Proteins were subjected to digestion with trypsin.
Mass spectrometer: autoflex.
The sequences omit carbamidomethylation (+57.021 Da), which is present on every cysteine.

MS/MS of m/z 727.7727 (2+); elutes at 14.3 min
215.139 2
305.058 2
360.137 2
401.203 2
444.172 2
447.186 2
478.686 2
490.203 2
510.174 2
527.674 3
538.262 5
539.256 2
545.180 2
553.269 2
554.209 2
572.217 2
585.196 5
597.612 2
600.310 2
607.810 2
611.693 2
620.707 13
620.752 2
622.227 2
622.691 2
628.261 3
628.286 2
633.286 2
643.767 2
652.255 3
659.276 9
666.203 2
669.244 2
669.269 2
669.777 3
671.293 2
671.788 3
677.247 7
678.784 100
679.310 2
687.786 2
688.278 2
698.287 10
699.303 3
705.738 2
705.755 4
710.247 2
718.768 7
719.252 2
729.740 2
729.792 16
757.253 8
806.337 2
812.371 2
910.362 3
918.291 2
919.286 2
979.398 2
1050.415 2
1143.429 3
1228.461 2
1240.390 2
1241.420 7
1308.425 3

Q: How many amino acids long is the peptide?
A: It has 12 residues.

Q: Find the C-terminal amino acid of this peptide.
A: It is lysine (K).

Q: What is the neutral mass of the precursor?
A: 1453.531 Da. Working: subtract the proton mass 1.00728 from the m/z, then multiply by 2.

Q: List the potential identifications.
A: TIADHCPDS[+79.9663]ACK (firm, 99%)

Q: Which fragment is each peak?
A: [(215.139, "b2"), (401.203, "b4"), (478.686, "y8-H3PO4++"), (490.203, "b9-H3PO4++"), (510.174, "internal DHCP"), (527.674, "y8++"), (538.262, "b5"), (545.180, "y4"), (585.196, "y9++"), (611.693, "y10-H2O++"), (620.707, "y10++"), (628.261, "y11-H3PO4++"), (659.276, "y6-H3PO4"), (677.247, "y11++"), (678.784, "precursor-H3PO4++"), (698.287, "b6"), (718.768, "precursor-H2O++"), (719.252, "precursor-NH3++"), (757.253, "y6"), (910.362, "b8"), (979.398, "b9-H3PO4"), (1050.415, "b10-H3PO4"), (1240.390, "y10"), (1308.425, "b11")]

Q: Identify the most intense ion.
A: The peak at m/z 678.784 is assigned to precursor-H3PO4++, which represents the whole peptide after loss of phosphoric acid.

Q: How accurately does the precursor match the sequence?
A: Calculated m/z 727.7756 implies an error of -4.0 ppm.